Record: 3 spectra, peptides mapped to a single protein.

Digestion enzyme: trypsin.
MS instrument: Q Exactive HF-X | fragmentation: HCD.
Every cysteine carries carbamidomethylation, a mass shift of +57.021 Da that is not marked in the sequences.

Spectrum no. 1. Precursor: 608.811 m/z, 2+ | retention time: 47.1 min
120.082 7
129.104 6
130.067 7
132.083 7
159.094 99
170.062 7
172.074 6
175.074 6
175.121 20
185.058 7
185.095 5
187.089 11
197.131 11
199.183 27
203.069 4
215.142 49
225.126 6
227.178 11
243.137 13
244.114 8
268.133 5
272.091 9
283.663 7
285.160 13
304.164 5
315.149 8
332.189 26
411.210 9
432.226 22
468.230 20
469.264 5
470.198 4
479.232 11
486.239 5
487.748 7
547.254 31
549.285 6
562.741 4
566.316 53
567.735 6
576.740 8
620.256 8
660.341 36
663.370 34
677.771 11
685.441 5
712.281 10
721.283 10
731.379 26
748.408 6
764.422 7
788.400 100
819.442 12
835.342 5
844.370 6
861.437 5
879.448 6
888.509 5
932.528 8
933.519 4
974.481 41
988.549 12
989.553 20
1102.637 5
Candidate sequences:
1) ELWGAIDQER - confident
Peak assignments:
120.082 7 ?
129.104 6 ?
130.067 7 ?
132.083 7 ?
159.094 99 W immonium
170.062 7 ?
172.074 6 ?
175.074 6 ?
175.121 20 y1+
185.058 7 ?
185.095 5 ?
187.089 11 ?
197.131 11 ?
199.183 27 ?
203.069 4 ?
215.142 49 a2+
225.126 6 b2-H2O+
227.178 11 ?
243.137 13 b2+
244.114 8 WG internal
268.133 5 ?
272.091 9 ?
283.663 7 ?
285.160 13 ?
304.164 5 y2+
315.149 8 WGA internal
332.189 26 ?
411.210 9 b3-H2O+
432.226 22 y3+
468.230 20 b4-H2O+
469.264 5 ?
470.198 4 ?
479.232 11 y8-NH3++
486.239 5 b4+
487.748 7 y8++
547.254 31 y4+
549.285 6 ?
562.741 4 ?
566.316 53 ?
567.735 6 ?
576.740 8 ?
620.256 8 ?
660.341 36 y5+
663.370 34 ?
677.771 11 ?
685.441 5 ?
712.281 10 ?
721.283 10 ?
731.379 26 y6+
748.408 6 ?
764.422 7 ?
788.400 100 y7+
819.442 12 ?
835.342 5 ?
844.370 6 ?
861.437 5 ?
879.448 6 ?
888.509 5 ?
932.528 8 ?
933.519 4 ?
974.481 41 y8+
988.549 12 ?
989.553 20 ?
1102.637 5 ?
Likely interfering peptide: NGLLASLNSTAR/2 at m/z 608.84, with b2+ 172.074, b3+ 285.160, y7+ 748.408, y8+ 819.442, y9+ 932.528, y11+ 1102.637

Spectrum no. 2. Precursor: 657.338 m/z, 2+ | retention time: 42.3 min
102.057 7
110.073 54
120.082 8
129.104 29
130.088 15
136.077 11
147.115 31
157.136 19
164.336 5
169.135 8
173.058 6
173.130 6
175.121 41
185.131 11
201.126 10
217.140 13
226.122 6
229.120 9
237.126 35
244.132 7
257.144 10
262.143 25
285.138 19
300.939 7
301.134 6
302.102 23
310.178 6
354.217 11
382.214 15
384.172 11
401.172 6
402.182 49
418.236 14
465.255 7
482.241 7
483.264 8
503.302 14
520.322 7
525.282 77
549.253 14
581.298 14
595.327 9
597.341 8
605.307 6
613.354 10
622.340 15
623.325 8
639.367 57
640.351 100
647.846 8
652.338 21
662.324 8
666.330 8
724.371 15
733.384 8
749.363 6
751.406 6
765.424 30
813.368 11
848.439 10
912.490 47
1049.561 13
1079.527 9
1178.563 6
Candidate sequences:
1) TYHFIAYGVDK - confident
Peak assignments:
102.057 7 ?
110.073 54 H immonium
120.082 8 F immonium
129.104 29 y1-H2O+
130.088 15 y1-NH3+
136.077 11 Y immonium
147.115 31 y1+
157.136 19 IA-CO internal
164.336 5 ?
169.135 8 ?
173.058 6 ?
173.130 6 ?
175.121 41 ?
185.131 11 IA internal
201.126 10 ?
217.140 13 ?
226.122 6 ?
229.120 9 ?
237.126 35 a2+
244.132 7 y2-H2O+
257.144 10 HF-CO internal
262.143 25 y2+
285.138 19 HF internal
300.939 7 ?
301.134 6 YH internal
302.102 23 ?
310.178 6 ?
354.217 11 ?
382.214 15 ?
384.172 11 b3-H2O+
401.172 6 ?
402.182 49 b3+
418.236 14 y4+
465.255 7 ?
482.241 7 ?
483.264 8 ?
503.302 14 ?
520.322 7 ?
525.282 77 y9++
549.253 14 b4+
581.298 14 y5+
595.327 9 ?
597.341 8 ?
605.307 6 ?
613.354 10 ?
622.340 15 ?
623.325 8 ?
639.367 57 ?
640.351 100 ?
647.846 8 ?
652.338 21 y6+
662.324 8 ?
666.330 8 ?
724.371 15 ?
733.384 8 b6+
749.363 6 ?
751.406 6 ?
765.424 30 y7+
813.368 11 ?
848.439 10 ?
912.490 47 y8+
1049.561 13 y9+
1079.527 9 ?
1178.563 6 ?

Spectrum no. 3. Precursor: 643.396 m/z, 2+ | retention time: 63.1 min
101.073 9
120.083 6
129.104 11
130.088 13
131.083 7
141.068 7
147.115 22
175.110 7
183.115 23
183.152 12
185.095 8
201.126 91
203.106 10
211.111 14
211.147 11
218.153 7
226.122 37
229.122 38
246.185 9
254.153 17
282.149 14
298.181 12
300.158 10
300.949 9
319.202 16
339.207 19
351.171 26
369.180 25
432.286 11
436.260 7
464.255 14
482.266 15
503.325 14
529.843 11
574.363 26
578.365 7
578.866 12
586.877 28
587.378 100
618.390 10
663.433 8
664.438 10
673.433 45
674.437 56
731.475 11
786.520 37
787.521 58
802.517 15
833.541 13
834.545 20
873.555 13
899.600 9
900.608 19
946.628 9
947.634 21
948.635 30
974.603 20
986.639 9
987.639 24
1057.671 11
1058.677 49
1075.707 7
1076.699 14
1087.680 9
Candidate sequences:
1) EVASLIVAALTAK - probable
Peak assignments:
101.073 9 ?
120.083 6 ?
129.104 11 y1-H2O+
130.088 13 y1-NH3+
131.083 7 ?
141.068 7 ?
147.115 22 y1+
175.110 7 ?
183.115 23 ?
183.152 12 ?
185.095 8 ?
201.126 91 a2+
203.106 10 ?
211.111 14 b2-H2O+
211.147 11 ?
218.153 7 y2+
226.122 37 ?
229.122 38 b2+
246.185 9 ?
254.153 17 ?
282.149 14 b3-H2O+
298.181 12 ?
300.158 10 b3+
300.949 9 ?
319.202 16 y3+
339.207 19 ?
351.171 26 ?
369.180 25 b4-H2O+
432.286 11 y4+
436.260 7 ?
464.255 14 ?
482.266 15 b5-H2O+
503.325 14 y5+
529.843 11 ?
574.363 26 y6+
578.365 7 ?
578.866 12 ?
586.877 28 ?
587.378 100 ?
618.390 10 ?
663.433 8 ?
664.438 10 ?
673.433 45 y7+
674.437 56 ?
731.475 11 ?
786.520 37 y8+
787.521 58 ?
802.517 15 ?
833.541 13 ?
834.545 20 ?
873.555 13 ?
899.600 9 y9+
900.608 19 ?
946.628 9 ?
947.634 21 ?
948.635 30 ?
974.603 20 ?
986.639 9 y10+
987.639 24 ?
1057.671 11 y11+
1058.677 49 ?
1075.707 7 ?
1076.699 14 ?
1087.680 9 ?

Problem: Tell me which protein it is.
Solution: Serine hydroxymethyltransferase (glyA, A0AAW8R6U3, Carnobacterium divergens).

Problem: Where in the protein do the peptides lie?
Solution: ELWGAIDQER (9-18), TYHFIAYGVDK (134-144), EVASLIVAALTAK (374-386).

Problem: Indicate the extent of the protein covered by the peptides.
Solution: 8% of the protein: 34 of 413 residues.